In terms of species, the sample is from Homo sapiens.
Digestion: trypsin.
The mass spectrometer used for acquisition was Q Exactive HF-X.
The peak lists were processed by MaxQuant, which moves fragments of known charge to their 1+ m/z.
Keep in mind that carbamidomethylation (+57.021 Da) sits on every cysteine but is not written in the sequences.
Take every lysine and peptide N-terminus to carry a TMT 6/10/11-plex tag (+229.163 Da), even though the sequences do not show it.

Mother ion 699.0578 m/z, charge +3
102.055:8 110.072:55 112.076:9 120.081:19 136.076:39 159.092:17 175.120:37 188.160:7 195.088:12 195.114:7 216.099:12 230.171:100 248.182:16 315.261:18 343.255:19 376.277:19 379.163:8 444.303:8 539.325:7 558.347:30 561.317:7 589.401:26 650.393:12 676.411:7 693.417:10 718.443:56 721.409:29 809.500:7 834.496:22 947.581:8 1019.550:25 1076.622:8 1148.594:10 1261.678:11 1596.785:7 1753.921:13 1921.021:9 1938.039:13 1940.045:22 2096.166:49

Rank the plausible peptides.
ITNYLLEWDEGKR
Match confidence: 99%

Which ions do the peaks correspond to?
imm(E) 102.055, imm(Y) 136.076, imm(W) 159.092, y1+ 175.120, int TN 216.099, tag ion 230.171, a1+ 315.261, b1+ 343.255, int TNY 379.163, b2+ 444.303, b3+ 558.347, y3+ 589.401, a4+ 693.417, y4+ 718.443, b4+ 721.409, b5+ 834.496, b6+ 947.581, y6+ 1019.550, b7+ 1076.622, y7+ 1148.594, y8+ 1261.678

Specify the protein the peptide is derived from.
Fibronectin type III domain-containing protein 3B (FNDC3B, Q53EP0), residues 409 to 421.

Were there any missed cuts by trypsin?
1 missed, following K12.

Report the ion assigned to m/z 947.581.
It is b6+ at m/z 947.581: the first 6 residues (ITNYLL), charge 1+.